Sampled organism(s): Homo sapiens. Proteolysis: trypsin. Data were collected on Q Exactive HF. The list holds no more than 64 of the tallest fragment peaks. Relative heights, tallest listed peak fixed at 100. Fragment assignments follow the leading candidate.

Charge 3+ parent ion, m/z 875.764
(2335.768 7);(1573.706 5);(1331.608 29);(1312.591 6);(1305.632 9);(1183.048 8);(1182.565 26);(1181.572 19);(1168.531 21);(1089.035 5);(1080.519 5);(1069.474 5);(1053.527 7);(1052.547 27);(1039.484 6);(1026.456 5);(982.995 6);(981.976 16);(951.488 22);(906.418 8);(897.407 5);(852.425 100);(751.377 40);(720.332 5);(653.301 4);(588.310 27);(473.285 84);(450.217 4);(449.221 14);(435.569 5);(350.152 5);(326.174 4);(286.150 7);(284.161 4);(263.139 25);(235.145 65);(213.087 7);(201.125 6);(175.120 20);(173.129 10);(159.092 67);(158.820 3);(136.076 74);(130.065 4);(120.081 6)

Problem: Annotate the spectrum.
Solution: y1 = 175.120, y4 = 473.285, y5 = 588.310, y6 = 751.377, y7 = 852.425, y8 = 951.488, y9 = 1052.547, y10 = 1181.572, y16 2+ = 981.976, y17 2+ = 1039.484, y18 2+ = 1089.035, b2 = 263.139, b3 = 449.221, b8 = 1053.527, b9 = 1168.531, b10 = 1331.608, b12 = 1573.706, y2-NH3 = 286.150, y18-NH3 2+ = 1080.519, a2 = 235.145, internal TV-CO = 173.129, internal TV = 201.125, internal YW = 350.152, immonium F = 120.081, immonium Y = 136.076, immonium W = 159.092, y10 isotope = 1182.565

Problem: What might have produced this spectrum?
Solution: VYWVDSRFDYIETVTYDGIQR
Posterior probability: 90%